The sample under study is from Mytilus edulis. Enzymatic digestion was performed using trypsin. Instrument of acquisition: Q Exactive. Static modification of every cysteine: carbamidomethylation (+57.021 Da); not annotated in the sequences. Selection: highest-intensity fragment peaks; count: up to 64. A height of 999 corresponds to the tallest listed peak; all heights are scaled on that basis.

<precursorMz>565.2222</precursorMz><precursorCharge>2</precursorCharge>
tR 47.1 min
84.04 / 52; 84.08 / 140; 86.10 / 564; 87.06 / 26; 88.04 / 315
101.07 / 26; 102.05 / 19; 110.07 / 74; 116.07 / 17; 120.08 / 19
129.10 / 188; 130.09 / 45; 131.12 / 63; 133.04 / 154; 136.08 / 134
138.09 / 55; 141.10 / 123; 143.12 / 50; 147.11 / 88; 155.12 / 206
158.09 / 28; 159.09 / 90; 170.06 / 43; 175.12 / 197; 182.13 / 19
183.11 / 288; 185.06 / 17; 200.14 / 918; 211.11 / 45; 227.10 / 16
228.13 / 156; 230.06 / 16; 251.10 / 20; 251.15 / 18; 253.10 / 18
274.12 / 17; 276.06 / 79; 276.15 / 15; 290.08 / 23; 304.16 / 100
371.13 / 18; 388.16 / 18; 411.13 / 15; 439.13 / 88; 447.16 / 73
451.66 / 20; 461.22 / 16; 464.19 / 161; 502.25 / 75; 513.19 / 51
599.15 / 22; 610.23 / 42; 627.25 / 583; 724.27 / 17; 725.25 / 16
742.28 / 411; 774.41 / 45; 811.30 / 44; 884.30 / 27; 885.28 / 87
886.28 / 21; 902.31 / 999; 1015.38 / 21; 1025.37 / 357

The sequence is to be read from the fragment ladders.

Precursor (2+) at m/z 565.2222: neutral mass 1128.430 Da.

y series from the C-terminal end, starting value H2O + H+ (19.018):
y1 175.12: +156.10 = R
y2 304.16: +129.04 = E
y3 464.19: +160.03 = C(+57.02)
y4 627.25: +163.06 = Y
y5 742.28: +115.03 = D
y6 902.31: +160.03 = C(+57.02)
From the last y ion up to MH+: 227.13 = a gap, perhaps A + R, or L/I + N, or Q + V

b ladder as read from the N-terminus, with a proton (1.007) as the base:
b2 228.13: +227.12 = a gap, perhaps A + R, or L/I + N, or Q + V
b3 388.16: +160.03 = C(+57.02)

These singly charged ions give only part of the sequence: (227.12 Da)CDYCER.

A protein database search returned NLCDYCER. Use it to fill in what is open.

227.12 = NL (calculated 227.127)
Calculated mass 1128.433 Da; observed 1128.430 Da.

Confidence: very strong
Annotation: 175.12 is y1; 304.16 is y2; 464.19 is y3; 627.25 is y4; 742.28 is y5; 902.31 is y6; 451.66 is y6++; 228.13 is b2; 388.16 is b3; 158.09 is y1-NH3; 447.16 is y3-NH3; 610.23 is y4-NH3; 724.27 is y5-H2O; 725.25 is y5-NH3; 884.30 is y6-H2O; 885.28 is y6-NH3; 211.11 is b2-NH3; 371.13 is b3-NH3; 87.06 is a1; 200.14 is a2; 274.12 is int(LC); 276.06 is int(CD); 290.08 is int(CE); 439.13 is int(CDY); 599.15 is int(CDYC); 84.04 is Imm-E-H2O; 86.10 is Imm-L/I; 88.04 is Imm-D; 102.05 is Imm-E; 133.04 is Imm-C(cam); 136.08 is Imm-Y